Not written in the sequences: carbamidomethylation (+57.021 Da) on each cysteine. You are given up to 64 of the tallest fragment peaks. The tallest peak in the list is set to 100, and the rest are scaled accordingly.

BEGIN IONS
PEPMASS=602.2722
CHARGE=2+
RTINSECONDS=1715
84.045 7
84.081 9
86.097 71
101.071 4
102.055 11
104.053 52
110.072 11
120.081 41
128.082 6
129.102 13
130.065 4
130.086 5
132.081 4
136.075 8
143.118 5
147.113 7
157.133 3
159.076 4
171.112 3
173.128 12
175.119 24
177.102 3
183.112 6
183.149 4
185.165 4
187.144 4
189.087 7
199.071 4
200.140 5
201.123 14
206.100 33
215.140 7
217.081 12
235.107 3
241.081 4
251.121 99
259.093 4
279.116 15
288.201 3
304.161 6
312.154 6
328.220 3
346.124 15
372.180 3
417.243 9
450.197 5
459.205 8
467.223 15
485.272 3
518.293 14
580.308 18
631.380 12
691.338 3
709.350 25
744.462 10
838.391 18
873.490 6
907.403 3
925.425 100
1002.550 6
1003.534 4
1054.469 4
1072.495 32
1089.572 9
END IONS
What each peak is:
ion	m/z
imm(E-H2O)	84.05
imm(L/I)	86.10
imm(E)	102.06
imm(M)	104.05
imm(F)	120.08
imm(Y)	136.08
y1	175.12
internal SE-CO	189.09
internal SE-H2O	199.07
internal SE	217.08
internal FS	235.11
internal EE-H2O	241.08
a2	251.12
internal EE	259.09
b2	279.12
y2	304.16
internal SEE	346.12
y3-NH3	450.20
internal SEEL	459.21
y3	467.22
y4	580.31
y5-H2O	691.34
y5	709.35
y6	838.39
y7	925.43
y8	1072.50
Best candidate: MFSEELYER
Estimated probability: 99%
Mods: none
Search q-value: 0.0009
From protein: LUD domain-containing protein (HMP0721_2472, E6MKD6)
Location: 1-9
Order taken from the database: none

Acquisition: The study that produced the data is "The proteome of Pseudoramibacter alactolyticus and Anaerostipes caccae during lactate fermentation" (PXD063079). The study's record names Anaerostipes caccae and Pseudoramibacter alactolyticus. Sample details: material: cells; time: mid-exponential phase. Proteolysis: trypsin. Note that the data were acquired on Q Exactive with HCD fragmentation.